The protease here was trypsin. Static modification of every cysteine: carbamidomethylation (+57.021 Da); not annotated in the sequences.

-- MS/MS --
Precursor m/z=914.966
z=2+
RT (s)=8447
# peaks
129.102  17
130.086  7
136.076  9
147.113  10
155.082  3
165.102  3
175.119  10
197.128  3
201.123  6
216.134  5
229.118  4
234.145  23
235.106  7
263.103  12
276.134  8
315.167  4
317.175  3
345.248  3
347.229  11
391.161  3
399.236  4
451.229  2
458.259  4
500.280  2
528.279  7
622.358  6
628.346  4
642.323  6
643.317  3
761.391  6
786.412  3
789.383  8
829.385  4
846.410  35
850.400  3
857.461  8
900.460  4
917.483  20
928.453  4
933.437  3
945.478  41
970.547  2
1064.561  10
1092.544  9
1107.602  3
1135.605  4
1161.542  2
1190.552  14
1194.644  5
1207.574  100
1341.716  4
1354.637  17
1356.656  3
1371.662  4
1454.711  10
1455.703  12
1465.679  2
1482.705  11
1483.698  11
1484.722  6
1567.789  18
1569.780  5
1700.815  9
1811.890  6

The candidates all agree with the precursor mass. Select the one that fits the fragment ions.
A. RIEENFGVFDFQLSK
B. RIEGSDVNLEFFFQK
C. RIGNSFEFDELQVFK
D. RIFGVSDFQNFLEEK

(A)
Ion matches (b and y): 14 for A, 2 for B, 2 for C and 1 for D.

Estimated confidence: 99%
What each peak is:
147.113  y1
234.145  y2
347.229  y3
622.358  y5
399.236  b3
528.279  b4
642.323  b5
789.383  b6
846.410  b7
945.478  b8
1092.544  b9
1207.574  b10
1354.637  b11
1482.705  b12
129.102  y1-H2O
130.086  y1-NH3
216.134  y2-H2O
458.259  y4-NH3
829.385  b7-NH3
928.453  b8-NH3
1190.552  b10-NH3
1465.679  b12-NH3
500.280  a4
761.391  a6
917.483  a8
1454.711  a12
201.123  LS internal
235.106  FD-CO internal
263.103  FD internal
276.134  FQ internal
391.161  ENF internal
1455.703  a12 iso1
1483.698  b12 iso1